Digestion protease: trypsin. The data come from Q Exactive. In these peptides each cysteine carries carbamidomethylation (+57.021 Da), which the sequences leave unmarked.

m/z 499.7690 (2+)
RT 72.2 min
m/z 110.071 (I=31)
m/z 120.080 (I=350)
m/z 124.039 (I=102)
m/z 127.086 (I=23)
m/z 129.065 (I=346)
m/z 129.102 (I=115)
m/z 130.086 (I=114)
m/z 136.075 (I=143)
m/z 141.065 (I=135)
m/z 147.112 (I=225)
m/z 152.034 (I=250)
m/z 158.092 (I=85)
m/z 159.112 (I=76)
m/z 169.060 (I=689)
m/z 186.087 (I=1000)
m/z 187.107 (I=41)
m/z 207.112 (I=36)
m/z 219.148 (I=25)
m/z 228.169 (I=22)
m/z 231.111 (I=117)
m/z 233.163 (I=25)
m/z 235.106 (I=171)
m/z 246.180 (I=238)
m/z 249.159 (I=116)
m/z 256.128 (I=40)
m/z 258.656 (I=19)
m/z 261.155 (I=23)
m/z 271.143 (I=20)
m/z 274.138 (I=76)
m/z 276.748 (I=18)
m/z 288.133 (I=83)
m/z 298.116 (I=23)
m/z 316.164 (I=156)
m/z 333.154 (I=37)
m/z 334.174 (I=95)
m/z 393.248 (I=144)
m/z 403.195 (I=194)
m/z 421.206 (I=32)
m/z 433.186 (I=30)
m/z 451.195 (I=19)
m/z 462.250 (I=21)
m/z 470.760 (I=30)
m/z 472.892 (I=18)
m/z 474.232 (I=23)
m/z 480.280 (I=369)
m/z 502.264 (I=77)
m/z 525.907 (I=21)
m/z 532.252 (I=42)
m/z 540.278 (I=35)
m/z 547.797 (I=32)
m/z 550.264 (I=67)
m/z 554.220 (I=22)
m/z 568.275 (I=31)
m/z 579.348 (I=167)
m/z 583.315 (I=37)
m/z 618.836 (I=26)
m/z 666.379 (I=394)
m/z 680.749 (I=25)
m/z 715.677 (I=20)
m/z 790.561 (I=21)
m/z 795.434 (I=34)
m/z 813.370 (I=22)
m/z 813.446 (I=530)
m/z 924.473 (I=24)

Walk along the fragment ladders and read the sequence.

A precursor at m/z 499.7690 with charge 2+ means a neutral mass of 997.523 Da.

y-ion ladder, read starting at the C-terminus, from H2O plus a proton (19.018):
y1 147.112: +128.094 = K
y2 246.180: +99.068 = V
y3 393.248: +147.068 = F
y4 480.280: +87.032 = S
y5 579.348: +99.068 = V
y6 666.379: +87.031 = S
y7 813.446: +147.067 = F
Remaining mass between the last y ion and MH+: 185.08 = perhaps A + N, or G + Q (order unknown)

b-ion ladder, read starting at the N-terminus, from a single proton (1.007):
b2 186.087: +185.080 = perhaps A + N, or G + Q (order unknown)
b3 333.154: +147.067 = F

What the steps support is [185.080]FSVSFVK; they leave the rest open.

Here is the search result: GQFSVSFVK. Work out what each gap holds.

Gap 185.080 -> GQ (185.080)
Peptide mass: 997.523 Da (calculated).

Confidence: high
Peak annotations:
m/z 186.087: b2
m/z 169.060: b2-NH3
m/z 813.446: y7
m/z 666.379: y6
m/z 480.280: y4
m/z 120.080: Imm-F
m/z 246.180: y2
m/z 147.112: y1
m/z 235.106: int. FS
m/z 579.348: y5
m/z 316.164: int. FSV-H2O
m/z 393.248: y3
m/z 129.102: y1-H2O
m/z 130.086: y1-NH3
m/z 334.174: int. FSV
m/z 158.092: a2
m/z 159.112: int. SV-CO
m/z 274.138: int. SVS
m/z 187.107: int. SV
m/z 256.128: int. SVS-H2O
m/z 333.154: b3
m/z 207.112: int. FS-CO
m/z 795.434: y7-H2O
m/z 421.206: int. FSVS
m/z 924.473: y8-NH3
m/z 228.169: y2-H2O
m/z 462.250: y8-H2O++